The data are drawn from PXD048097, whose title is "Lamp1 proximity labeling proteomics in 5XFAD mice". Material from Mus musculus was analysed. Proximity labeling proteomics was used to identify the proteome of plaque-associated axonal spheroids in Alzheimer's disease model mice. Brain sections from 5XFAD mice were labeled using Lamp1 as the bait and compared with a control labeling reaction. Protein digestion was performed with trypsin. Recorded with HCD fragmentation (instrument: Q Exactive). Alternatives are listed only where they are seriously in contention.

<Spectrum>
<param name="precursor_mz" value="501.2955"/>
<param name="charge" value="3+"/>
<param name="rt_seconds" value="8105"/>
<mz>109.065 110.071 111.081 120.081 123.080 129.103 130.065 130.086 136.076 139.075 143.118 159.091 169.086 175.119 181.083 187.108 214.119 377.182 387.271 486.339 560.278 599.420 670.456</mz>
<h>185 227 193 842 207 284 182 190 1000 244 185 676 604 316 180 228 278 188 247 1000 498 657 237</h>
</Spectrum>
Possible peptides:
1) VNYVVQEAIVVIR (99%)
Precursor mass error: -1.2 ppm; Bond coverage: 7 of 12; Observed mass: 1500.865 Da; Order not shown by the fragments: V1-N2, V4-E7, V11-I12
Ions assigned: 136.08 (immonium Y), 175.12 (y1), 214.12 (b2), 377.18 (b3), 387.27 (y3), 486.34 (y4), 599.42 (y5), 670.46 (y6)